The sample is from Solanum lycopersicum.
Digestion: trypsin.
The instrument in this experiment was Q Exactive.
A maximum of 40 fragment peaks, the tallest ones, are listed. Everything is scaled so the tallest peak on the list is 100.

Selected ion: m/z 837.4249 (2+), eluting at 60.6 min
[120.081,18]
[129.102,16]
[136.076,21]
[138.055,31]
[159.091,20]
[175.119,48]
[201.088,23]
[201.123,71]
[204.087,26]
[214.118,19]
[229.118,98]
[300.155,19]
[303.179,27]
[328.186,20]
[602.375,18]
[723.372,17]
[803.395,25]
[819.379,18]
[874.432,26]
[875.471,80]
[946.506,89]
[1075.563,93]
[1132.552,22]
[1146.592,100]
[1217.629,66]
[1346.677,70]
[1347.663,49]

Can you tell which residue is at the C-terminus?
It is arginine (R).

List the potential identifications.
EVVEAAEASGEKLWR [firm, 99%]

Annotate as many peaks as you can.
{"y1 +R": 175.119, "y4 +KLW": 602.375, "y7 +SGE": 875.471, "y8 +A": 946.506, "y9 +E": 1075.563, "y10 +A": 1146.592, "y11 +A": 1217.629, "y12 +E": 1346.677, "y13++ +V": 723.372, "b2 +EV": 229.118, "b3 +V": 328.186, "a2": 201.123, "int(EA)": 201.088, "int(VEA)": 300.155, "Imm-W": 159.091}

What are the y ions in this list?
y1, y4, y7, y8, y9, y10, y11, y12 and y13.

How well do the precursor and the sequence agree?
With a calculated m/z of 837.4283, the error comes to -4.1 ppm.